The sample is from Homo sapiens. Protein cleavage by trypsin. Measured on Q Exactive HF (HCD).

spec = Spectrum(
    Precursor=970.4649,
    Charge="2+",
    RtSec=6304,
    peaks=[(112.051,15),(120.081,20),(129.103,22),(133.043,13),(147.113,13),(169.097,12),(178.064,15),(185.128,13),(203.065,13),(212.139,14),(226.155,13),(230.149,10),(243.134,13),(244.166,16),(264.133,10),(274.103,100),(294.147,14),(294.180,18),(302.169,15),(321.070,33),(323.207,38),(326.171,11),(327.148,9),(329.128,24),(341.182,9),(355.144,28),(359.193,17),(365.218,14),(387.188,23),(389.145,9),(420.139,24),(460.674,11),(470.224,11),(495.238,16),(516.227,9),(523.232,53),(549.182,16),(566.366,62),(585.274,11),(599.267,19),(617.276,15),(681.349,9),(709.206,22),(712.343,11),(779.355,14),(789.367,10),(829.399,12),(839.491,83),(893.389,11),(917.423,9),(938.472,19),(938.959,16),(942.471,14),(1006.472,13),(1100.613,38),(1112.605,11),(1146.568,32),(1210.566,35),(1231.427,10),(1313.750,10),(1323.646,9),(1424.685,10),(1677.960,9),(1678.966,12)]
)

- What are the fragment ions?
  147.113	y1 +K
294.147	y2 +M[Oxidation]
585.274	y4 +YQ
779.355	y5 +H[Carbamidomethyl]
893.389	y6 +N
1006.472	y7 +L
1210.566	y9 +GF
1323.646	y10 +L
1424.685	y11 +T
203.065	b2 +SD
274.103	b3 +A
387.188	b4 +L
516.227	b5 +E
617.276	b6 +T
129.103	y1-H2O
230.149	y2-CH4SO
942.471	y7-CH4SO
1146.568	y9-CH4SO
599.267	b6-H2O
712.343	b7-H2O
359.193	a4
120.081	imm(F)

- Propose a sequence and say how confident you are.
  SDALETLGFLNH[Carbamidomethyl]YQM[Oxidation]K (prob. 90%)

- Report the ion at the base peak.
  It is b3 at m/z 274.103: the first 3 residues (SDA), charge 1+.

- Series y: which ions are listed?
  y1, y2, y4, y5, y6, y7, y9, y10 and y11.

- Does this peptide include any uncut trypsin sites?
  Missed sites: 0.